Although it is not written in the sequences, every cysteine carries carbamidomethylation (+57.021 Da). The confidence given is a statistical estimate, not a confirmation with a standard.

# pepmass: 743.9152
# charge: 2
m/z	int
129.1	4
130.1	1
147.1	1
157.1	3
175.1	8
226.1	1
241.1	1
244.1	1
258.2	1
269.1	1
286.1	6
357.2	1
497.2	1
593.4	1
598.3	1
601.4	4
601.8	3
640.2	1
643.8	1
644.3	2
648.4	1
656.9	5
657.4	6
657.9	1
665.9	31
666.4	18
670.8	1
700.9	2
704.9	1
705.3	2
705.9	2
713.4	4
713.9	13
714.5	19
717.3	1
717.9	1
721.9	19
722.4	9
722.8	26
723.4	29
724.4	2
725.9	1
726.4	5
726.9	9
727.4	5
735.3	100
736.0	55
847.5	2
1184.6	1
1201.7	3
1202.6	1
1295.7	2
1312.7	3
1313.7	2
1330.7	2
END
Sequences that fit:
1. REPTRQVFAVQR, good
Mass error: -0.4 ppm
Share of listed intensity explained: 36%
Backbone bonds with an ion: 3 of 11
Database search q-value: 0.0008
Protein match: Neutrophil elastase (ELANE, P08246)
Location: 92-103
Fragment ions: y1 175.1, y10 1201.7, y10²⁺ 601.4, y11²⁺ 665.9, y1-H2O 157.1, a1 129.1, precursor-H2O²⁺ 735.3, y10+i 1202.6

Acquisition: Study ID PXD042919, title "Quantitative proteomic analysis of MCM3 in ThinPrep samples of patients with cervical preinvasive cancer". Species sampled: Homo sapiens. Recorded for this sample: material: cervical cytology cells (ThinPrep liquid-based sample); method: Orbitrap Fusion Lumos, DDA. Enzymatic digestion was performed using trypsin. Fragment m/z values are accurate only to about 0.5.